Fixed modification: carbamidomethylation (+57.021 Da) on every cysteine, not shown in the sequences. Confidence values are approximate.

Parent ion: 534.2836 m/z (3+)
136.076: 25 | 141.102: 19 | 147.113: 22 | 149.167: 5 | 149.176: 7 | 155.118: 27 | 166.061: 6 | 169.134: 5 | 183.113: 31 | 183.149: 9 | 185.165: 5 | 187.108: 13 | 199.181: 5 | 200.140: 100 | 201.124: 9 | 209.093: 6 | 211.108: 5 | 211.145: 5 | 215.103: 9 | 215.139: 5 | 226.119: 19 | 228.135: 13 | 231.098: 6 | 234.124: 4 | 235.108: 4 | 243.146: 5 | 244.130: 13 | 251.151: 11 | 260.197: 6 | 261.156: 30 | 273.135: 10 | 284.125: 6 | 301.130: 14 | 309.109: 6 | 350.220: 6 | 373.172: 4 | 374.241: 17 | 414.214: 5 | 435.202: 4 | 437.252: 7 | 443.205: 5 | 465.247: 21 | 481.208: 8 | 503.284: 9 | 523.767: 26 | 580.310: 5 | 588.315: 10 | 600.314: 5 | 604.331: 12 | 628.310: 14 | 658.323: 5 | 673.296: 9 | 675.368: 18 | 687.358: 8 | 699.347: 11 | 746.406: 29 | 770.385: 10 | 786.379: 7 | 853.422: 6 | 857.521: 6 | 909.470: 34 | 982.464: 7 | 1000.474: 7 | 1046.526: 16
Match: NIDVIHYAATELNK
Confidence: 99%
Runners-up: none
Molecular formula: C71H113N19O23; Matched intensity: 62%; Cleavages seen: 11 of 13; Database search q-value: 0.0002; Measured neutral mass: 1599.829 Da; Stretches of unproven order: N1-I2, D3-V4
Labelled peaks:
147.113 → y(1)
261.156 → y(2)
374.241 → y(3)
503.284 → y(4)
604.331 → y(5)
675.368 → y(6)
746.406 → y(7)
909.470 → y(8)
1046.526 → y(9)
523.767 → y(9)++
580.310 → y(10)++
687.358 → y(12)++
228.135 → b(2)
243.146 → y(2)-H2O
244.130 → y(2)-NH3
211.108 → b(2)-NH3
200.140 → a(2)
187.108 → int DV-CO
215.103 → int DV
231.098 → int TE
235.108 → int YA
251.151 → int IH
273.135 → int HY-CO
301.130 → int HY
350.220 → int VIH
373.172 → int AATE
414.214 → int IHY
443.205 → int HYAA
465.247 → int DVIH
136.076 → imm Y

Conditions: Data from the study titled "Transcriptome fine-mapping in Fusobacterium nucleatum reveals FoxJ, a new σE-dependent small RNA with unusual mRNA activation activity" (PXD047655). Derived from Fusobacterium nucleatum subsp. nucleatum ATCC 23726. Conditions of this sample: strain: ATCC 23726; material: cells; genome: NZ_CP028109.1. Protein cleavage by trypsin. Acquired on Orbitrap Fusion with HCD.